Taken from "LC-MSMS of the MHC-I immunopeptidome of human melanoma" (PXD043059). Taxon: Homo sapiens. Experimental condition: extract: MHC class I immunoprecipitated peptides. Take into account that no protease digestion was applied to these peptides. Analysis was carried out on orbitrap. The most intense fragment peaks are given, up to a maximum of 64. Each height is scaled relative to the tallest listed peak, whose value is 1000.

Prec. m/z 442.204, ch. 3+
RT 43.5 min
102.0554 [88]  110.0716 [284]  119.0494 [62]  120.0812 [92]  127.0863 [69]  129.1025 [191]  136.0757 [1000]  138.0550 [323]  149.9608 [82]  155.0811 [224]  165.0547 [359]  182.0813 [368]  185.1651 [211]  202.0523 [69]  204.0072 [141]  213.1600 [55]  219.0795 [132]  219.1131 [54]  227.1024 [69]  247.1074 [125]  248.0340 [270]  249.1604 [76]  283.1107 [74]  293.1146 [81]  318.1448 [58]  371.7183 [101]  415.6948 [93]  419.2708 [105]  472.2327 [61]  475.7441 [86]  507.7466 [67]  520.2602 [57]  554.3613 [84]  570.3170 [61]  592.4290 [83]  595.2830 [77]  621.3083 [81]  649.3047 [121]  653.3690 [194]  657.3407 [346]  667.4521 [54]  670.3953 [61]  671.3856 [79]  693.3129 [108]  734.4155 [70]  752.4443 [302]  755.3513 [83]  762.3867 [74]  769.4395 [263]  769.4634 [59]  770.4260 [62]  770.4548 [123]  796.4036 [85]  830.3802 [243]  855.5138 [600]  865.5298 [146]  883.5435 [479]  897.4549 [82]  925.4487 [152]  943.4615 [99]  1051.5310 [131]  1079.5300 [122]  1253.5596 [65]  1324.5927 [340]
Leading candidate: AM(+15.99)YLHRPEEY
Match probability: 99%
Could also be: none close
Modifications: oxidation on M2
Molecular formula: C59H85N15O18S
Matched intensity: 37%
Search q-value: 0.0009
From protein: Ubiquitin-conjugating enzyme E2 H (UBE2H, P62256)
Residues: 128-137
Measured neutral mass: 1323.590 Da
Stretches of unproven order: R6-E8
Peaks accounted for: 136.0757 is imm. Y; 182.0813 is y1+; 1324.5927 is precursor+; 110.0716 is imm. H; 830.3802 is y6+; 155.0811 is b2-CH4SO+; 925.4487 is y7-H2O+; 219.0795 is b2+; 1079.5300 is b9-CH4SO+; 693.3129 is y5+; 943.4615 is y7+; 415.6948 is y6++; 102.0554 is imm. E; 293.1146 is y2-H2O+; 507.7466 is b8++; 1253.5596 is y9+; 570.3170 is int(YLHR); 472.2327 is y7++; 318.1448 is b3-CH4SO+; 520.2602 is int(HRPE)